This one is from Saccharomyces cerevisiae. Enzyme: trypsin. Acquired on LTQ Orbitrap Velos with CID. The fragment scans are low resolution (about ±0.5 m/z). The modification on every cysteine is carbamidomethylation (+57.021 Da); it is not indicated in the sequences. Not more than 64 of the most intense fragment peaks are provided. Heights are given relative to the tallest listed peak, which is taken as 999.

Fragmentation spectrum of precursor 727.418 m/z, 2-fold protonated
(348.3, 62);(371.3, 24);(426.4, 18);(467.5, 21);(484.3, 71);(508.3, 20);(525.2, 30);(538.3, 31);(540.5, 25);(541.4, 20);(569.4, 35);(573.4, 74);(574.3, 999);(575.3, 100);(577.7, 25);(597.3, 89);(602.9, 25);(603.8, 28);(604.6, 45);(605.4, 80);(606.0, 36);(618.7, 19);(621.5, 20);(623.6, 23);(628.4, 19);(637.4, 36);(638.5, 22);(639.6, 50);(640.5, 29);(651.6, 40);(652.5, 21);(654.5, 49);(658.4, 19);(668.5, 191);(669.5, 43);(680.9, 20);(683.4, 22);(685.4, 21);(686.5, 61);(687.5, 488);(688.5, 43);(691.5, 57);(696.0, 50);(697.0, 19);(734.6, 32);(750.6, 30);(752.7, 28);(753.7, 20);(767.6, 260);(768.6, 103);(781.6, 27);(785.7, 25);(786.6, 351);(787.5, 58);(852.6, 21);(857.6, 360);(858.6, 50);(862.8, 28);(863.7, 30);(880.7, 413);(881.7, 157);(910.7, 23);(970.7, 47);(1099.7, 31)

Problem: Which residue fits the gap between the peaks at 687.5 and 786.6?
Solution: For a gap of 99.1, the match is valine (V), with residue mass 99.1.

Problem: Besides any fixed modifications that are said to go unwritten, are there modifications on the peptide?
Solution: Yes, the peptide carries a heavy SILAC label on R12.

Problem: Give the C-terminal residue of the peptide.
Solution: The residue is arginine (R).

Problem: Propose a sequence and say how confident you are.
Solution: LLQELAVIPEYR[Label:13C(6)15N(4)]
How sure: very strong

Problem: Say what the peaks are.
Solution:
ion	m/z
y2	348.3
b4-NH3	467.5
b4	484.3
a5	569.4
y4	574.3
y4 13C	575.3
b5	597.3
b6	668.5
y5	687.5
y5 13C	688.5
b7-NH3	750.6
b7	767.6
b7 13C	768.6
y6	786.6
y6 13C	787.5
a8	852.6
y7	857.6
y7 13C	858.6
b8	880.7
b8 13C	881.7
y9	1099.7